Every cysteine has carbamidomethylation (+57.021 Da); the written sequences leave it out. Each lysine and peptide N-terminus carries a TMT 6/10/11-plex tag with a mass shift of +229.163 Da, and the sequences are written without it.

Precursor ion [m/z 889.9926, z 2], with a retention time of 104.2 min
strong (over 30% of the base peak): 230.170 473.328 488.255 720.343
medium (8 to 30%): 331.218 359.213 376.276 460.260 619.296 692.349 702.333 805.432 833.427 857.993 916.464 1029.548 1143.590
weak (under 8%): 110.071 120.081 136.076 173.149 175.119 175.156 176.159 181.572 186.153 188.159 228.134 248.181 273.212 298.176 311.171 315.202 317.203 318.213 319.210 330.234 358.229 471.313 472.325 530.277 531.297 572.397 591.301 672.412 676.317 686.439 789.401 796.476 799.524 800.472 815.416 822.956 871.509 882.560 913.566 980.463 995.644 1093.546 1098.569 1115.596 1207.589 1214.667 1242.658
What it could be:
  EEMTLM(ox)LNVPK: 99%
PTMs: oxidation on M6
Elemental formula: C72[13C]8H137N15[15N]2O23S2
Error: -1.0 ppm
Backbone bonds with an ion: 10 of 10
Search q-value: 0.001
Source protein: Unconventional myosin-Va (Myo5a, Q99104)
Protein positions: 1097-1107
Precursor neutral mass: 1777.971 Da
Stretches of unproven order: none
Annotated peaks: 473.33: y(2), 230.17: cleaved tag, 720.34: b(4), 488.26: b(2), 833.43: b(5), 916.46: b(6)-CH4SO, 1143.59: b(8)-CH4SO, 619.30: b(3), 376.28: y(1), 359.21: b(1), 460.26: a(2), 857.99: precursor-CH4SO^2, 1029.55: b(7)-CH4SO, 331.22: a(1), 692.35: a(4), 702.33: b(4)-H2O, 805.43: a(5), 815.42: b(5)-H2O, 572.40: y(3), 1242.66: b(9)-CH4SO, 591.30: a(3), 980.46: b(6), 686.44: y(4), 799.52: y(5), 882.56: y(6)-CH4SO, 311.17: int(NVP), 1207.59: b(8), 1093.55: b(7), 228.13: int(LN), 995.64: y(7)-CH4SO

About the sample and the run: Sample: Mus musculus. Experimental condition: strain: C57BL/6J background; material: hippocampus; time: postnatal day 20; extract: total proteome (phospho-enrichment flow-through), high-pH reversed-phase fraction; tmt mix: 5 control and 5 Ndr1/2 double knockout hippocampi; fraction: high-pH fraction 4. Digestion protease: trypsin. Spectra were recorded on Orbitrap Eclipse using HCD fragmentation.